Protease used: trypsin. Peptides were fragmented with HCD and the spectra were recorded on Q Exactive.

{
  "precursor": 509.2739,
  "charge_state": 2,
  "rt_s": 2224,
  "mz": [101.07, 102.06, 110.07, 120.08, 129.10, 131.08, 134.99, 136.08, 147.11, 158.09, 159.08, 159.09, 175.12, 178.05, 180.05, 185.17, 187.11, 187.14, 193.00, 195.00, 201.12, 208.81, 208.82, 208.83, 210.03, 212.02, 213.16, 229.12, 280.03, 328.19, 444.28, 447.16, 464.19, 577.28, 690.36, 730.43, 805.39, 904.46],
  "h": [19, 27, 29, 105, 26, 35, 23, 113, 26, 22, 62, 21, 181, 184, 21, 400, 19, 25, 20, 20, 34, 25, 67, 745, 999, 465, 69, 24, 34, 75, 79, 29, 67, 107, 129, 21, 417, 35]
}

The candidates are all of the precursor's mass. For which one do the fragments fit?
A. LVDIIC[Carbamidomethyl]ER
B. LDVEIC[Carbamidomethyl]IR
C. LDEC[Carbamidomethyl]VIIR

Select A (LVDIIC[Carbamidomethyl]ER).

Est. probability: 0.99
Annotation: 102.06: Imm-E; 158.09: y1-NH3; 175.12: y1; 185.17: a2; 213.16: b2; 328.19: b3; 447.16: y3-NH3; 464.19: y3; 577.28: y4; 690.36: y5; 805.39: y6; 904.46: y7